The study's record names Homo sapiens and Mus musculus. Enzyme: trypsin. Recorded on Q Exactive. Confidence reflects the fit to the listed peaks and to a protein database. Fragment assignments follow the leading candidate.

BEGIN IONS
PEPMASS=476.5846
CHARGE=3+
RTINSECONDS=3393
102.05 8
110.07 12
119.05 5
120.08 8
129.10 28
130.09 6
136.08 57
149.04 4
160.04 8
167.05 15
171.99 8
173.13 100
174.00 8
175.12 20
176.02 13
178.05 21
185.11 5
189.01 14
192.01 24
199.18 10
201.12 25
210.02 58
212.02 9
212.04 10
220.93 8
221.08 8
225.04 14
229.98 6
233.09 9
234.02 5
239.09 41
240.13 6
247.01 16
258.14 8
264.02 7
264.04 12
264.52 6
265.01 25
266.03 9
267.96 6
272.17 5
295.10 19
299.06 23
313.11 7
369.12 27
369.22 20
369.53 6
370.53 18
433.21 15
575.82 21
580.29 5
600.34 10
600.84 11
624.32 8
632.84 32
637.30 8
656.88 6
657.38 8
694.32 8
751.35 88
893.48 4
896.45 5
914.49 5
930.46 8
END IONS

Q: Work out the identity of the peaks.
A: [(175.12, "y1 +R"), (272.17, "y2 +P"), (369.22, "y3 +P"), (185.11, "y3^2+"), (893.48, "y8"), (575.82, "y10^2+ +TR"), (632.84, "y11^2+ +N"), (624.32, "y11-NH3^2+"), (102.05, "imm E"), (136.08, "imm Y")]

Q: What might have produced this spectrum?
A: YNTRPLGQEPPR
Estimated confidence: very high, 99%
Other possibilities: none